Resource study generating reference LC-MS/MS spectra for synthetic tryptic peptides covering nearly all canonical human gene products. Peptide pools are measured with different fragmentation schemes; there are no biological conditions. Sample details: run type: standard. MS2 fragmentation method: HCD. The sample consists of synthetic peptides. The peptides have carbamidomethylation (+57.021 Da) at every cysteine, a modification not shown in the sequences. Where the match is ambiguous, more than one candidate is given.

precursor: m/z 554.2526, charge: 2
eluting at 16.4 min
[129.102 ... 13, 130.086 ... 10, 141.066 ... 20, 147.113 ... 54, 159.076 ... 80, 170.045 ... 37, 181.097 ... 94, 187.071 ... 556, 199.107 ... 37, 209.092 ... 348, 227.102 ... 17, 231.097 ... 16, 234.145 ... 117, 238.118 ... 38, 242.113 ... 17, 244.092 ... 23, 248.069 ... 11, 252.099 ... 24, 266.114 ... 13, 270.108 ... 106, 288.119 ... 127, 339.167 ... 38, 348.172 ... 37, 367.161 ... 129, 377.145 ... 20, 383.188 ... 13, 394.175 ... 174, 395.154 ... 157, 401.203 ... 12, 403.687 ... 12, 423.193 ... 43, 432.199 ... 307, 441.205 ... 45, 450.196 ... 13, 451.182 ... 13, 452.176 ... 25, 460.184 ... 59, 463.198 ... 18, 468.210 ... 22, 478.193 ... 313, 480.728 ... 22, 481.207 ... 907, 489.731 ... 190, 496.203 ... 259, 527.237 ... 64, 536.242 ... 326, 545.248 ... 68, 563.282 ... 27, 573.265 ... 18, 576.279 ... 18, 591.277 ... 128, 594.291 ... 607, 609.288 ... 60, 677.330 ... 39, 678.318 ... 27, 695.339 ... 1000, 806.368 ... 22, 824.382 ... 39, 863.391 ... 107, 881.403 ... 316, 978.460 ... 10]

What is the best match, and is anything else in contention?
1. EPGETLSCSK (99%)

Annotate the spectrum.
{"695.339": "y6", "481.207": "y4", "594.291": "y5", "187.071": "GE internal", "209.092": "b2-H2O", "881.403": "y8", "432.199": "y8-H2O(2+)", "496.203": "b5-H2O", "489.731": "y9(2+)", "394.175": "y3", "395.154": "b4-H2O", "288.119": "GET internal", "234.145": "y2", "863.391": "y8-H2O", "270.108": "GET-H2O internal", "159.076": "GE-CO internal", "545.248": "p-H2O(2+)", "609.288": "b6-H2O", "147.113": "y1", "441.205": "y8(2+)", "677.330": "y6-H2O", "824.382": "y7", "339.167": "y6-H2O(2+)", "199.107": "a2", "348.172": "y6(2+)", "678.318": "y6-NH3", "806.368": "y7-H2O", "480.728": "y9-H2O(2+)", "377.145": "y3-NH3", "463.198": "y4-H2O", "576.279": "y5-H2O", "227.102": "b2", "231.097": "ET internal", "266.114": "b3-H2O", "129.102": "y1-H2O", "403.687": "y7-H2O(2+)", "401.203": "GETL internal", "248.069": "SC internal", "130.086": "y1-NH3", "978.460": "y9"}

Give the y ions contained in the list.
y1, y2, y3, y4, y5, y6, y7, y8 and y9.

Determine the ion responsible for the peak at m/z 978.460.
m/z 978.460 is y9: the last 9 residues (PGETLSCSK), charge 1+.

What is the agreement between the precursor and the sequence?
m/z (calc) = 554.2530; error = -0.7 ppm.